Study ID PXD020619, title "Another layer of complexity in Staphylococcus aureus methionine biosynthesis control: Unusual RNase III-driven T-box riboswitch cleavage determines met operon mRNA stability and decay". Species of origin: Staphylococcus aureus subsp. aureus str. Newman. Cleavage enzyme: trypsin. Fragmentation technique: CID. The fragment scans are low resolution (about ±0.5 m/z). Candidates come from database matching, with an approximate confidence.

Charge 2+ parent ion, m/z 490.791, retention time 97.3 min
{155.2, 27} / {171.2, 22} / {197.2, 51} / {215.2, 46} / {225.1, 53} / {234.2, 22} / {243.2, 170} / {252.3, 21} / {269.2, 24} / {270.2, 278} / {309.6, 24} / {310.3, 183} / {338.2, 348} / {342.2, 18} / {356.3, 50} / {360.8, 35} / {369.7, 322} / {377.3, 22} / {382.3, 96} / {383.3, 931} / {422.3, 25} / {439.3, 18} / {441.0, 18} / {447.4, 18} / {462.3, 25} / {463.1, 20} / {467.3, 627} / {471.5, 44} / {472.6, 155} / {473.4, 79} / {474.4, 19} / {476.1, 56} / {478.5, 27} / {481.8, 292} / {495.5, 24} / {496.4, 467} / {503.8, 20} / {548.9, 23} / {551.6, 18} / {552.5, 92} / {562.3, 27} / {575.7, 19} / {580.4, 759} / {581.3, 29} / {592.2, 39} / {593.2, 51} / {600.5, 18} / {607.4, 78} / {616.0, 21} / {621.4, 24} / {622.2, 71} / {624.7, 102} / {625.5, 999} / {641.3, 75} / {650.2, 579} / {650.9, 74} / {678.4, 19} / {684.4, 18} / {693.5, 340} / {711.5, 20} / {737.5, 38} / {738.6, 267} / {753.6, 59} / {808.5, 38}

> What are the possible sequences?
ELIEILDK(+8.01) - very high, 99%

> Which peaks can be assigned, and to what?
y1 +K(+8.01) at 155.2; y2 +D at 270.2; y3 +L at 383.3; y4 +I at 496.4; y5 +E at 625.5; y6 +I at 738.6; y6++ at 369.7; b2 +EL at 243.2; b3 +I at 356.3; b6 +EIL at 711.5; y2-H2O at 252.3; y5-H2O at 607.4; b4-H2O at 467.3; b5-H2O at 580.4; b6-H2O at 693.5; b7-H2O at 808.5; a2 at 215.2; precursor-H2O++ at 481.8; b5-H2O isotope at 581.3

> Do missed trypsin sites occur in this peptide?
No missed sites.

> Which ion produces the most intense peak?
The peak at m/z 625.5 is y5: the last 5 residues (EILDK), charge 1+.